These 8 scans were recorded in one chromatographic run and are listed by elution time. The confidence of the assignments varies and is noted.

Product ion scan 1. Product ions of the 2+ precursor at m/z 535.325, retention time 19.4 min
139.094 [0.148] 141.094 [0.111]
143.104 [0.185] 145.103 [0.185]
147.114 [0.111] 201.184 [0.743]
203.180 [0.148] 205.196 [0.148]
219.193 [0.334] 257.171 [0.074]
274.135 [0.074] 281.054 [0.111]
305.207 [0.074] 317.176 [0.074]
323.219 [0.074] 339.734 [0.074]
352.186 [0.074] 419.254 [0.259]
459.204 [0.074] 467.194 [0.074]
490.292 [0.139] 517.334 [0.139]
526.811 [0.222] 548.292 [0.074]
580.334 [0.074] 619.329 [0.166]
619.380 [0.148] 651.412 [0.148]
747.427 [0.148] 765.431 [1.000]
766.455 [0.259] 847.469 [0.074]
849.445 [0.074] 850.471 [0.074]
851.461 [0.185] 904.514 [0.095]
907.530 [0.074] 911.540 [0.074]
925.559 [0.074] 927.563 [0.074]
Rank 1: no reliable match
Precursor neutral mass: 1068.635 Da

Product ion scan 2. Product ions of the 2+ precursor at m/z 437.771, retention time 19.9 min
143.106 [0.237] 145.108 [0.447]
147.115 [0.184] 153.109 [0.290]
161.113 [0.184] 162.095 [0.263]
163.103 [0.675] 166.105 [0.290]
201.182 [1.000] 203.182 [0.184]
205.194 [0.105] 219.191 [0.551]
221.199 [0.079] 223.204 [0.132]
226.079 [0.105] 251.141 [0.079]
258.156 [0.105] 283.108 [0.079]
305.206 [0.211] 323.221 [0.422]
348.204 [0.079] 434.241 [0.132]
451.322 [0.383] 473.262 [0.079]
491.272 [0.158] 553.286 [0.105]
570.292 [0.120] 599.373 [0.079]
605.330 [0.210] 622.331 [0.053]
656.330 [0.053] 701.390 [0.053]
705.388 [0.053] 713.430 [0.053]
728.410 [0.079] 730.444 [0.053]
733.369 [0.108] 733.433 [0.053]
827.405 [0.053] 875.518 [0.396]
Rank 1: no confident match
Precursor neutral mass: 873.527 Da

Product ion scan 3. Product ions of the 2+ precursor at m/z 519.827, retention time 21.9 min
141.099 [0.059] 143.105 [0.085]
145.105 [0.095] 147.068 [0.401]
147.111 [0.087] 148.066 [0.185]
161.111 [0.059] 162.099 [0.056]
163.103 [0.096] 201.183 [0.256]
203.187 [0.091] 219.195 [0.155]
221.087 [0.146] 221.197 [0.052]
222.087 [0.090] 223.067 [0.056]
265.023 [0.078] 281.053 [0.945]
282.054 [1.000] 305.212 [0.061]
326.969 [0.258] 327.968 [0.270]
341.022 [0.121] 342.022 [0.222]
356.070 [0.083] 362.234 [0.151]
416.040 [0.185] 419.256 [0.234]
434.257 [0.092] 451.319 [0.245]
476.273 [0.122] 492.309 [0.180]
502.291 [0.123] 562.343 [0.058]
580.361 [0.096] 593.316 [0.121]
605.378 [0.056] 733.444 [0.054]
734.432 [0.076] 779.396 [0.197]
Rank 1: not identified
Precursor neutral mass: 1037.639 Da

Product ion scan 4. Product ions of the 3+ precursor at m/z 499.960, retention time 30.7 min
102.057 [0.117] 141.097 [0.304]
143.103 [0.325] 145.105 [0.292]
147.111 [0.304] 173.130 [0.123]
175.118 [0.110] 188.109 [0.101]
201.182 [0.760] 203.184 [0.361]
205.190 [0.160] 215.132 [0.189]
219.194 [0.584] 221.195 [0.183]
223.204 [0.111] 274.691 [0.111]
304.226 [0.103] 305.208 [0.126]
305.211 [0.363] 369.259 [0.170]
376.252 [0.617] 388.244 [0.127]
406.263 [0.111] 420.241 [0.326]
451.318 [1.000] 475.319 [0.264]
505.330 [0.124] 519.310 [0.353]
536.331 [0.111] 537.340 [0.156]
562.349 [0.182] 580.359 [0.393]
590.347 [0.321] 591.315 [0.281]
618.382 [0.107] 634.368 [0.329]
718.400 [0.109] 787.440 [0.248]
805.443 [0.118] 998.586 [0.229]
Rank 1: [iTRAQ8plex]-AVDQSIEK[iTRAQ8plex]
P(correct): 0.98
Also possible: none in contention
Calculated mass: 1496.8660 Da | Protein match: Lysosome membrane protein 2 (SCARB2, Q14108) | Organism: Homo sapiens | Precursor neutral mass: 1496.858 Da
Peak labels: 451.318 is y1, 580.359 is y2, 376.252 is b1, 475.319 is b2, 590.347 is b3, 718.400 is b4, 805.443 is b5, 787.440 is b5-H2O, 562.349 is a3, 102.057 is imm. E, 305.211 is tag ion

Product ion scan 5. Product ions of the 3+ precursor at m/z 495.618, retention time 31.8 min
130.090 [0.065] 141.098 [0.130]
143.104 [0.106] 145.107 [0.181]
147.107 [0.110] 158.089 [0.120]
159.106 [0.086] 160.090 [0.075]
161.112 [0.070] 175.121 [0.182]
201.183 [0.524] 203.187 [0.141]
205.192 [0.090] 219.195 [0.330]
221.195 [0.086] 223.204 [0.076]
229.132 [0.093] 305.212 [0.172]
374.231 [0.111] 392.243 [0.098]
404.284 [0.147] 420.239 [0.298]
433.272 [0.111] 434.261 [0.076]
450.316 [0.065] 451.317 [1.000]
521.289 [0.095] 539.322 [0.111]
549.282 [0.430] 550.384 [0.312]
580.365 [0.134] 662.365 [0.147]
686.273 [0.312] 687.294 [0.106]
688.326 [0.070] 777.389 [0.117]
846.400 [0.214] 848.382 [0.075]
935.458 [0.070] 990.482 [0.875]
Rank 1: [iTRAQ8plex]-DEIDSAVK[iTRAQ8plex]
P(correct): 0.90
Also possible: none in contention
Calculated mass: 1483.8343 Da | Protein match: Tryptophan--tRNA ligase, cytoplasmic (WARS1, P23381) | Organism: Homo sapiens | Precursor neutral mass: 1483.832 Da
Peak labels: 451.317 is y1, 550.384 is y2, 420.239 is b1, 549.282 is b2, 662.365 is b3, 777.389 is b4, 935.458 is b6, 846.400 is b5-H2O, 392.243 is a1, 521.289 is a2, 305.212 is tag ion

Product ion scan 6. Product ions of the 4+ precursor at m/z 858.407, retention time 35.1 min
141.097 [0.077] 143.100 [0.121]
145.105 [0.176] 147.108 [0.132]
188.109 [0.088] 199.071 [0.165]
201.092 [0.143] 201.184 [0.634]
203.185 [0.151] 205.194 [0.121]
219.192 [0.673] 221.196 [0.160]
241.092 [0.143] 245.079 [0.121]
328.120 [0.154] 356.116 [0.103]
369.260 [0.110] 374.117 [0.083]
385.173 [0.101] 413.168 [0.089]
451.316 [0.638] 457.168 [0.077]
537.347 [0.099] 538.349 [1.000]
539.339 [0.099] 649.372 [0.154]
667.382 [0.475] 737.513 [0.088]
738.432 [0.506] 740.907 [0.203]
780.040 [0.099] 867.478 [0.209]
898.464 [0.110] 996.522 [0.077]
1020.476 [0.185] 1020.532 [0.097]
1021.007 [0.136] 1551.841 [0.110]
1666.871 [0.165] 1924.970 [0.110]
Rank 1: unknown
Precursor neutral mass: 3429.599 Da

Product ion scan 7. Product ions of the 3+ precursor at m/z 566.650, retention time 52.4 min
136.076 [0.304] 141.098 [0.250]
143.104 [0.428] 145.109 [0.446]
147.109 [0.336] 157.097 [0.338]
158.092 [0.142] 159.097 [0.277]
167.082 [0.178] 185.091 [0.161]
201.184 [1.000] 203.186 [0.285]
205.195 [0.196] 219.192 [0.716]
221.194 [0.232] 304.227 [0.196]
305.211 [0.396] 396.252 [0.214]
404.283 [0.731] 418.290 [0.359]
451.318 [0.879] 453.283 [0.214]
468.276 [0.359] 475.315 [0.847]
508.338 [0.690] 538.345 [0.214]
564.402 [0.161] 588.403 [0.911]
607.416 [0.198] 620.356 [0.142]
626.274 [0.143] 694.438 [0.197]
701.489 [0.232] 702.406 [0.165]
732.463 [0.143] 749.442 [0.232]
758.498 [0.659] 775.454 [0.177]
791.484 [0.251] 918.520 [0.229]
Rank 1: [iTRAQ8plex]-SVEVNFTESLLR
P(correct): 0.25
Also possible: none in contention
Precursor neutral mass: 1696.928 Da
Peak labels: 620.356 is b3, 158.092 is y1-NH3, 305.211 is tag ion

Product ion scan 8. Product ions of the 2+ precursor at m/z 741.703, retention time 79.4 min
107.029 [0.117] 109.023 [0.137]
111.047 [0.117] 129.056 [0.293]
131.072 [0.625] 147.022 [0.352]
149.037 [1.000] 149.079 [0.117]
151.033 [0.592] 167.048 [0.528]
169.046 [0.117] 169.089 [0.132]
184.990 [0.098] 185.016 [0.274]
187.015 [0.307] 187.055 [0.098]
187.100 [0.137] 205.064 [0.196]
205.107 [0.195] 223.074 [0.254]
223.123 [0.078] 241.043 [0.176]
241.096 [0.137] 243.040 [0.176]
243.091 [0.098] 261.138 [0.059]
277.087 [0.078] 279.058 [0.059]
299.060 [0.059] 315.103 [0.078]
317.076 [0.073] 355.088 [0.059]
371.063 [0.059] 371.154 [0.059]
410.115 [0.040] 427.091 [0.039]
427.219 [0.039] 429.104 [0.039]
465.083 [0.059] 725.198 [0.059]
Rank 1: unknown
Precursor neutral mass: 1481.391 Da

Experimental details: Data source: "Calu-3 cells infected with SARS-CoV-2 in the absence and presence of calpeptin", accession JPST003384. Organism of origin: Homo sapiens. Sample details: strain: Calu-3; material: cells. Cleaved with trypsin. Measured on TripleTOF 5600.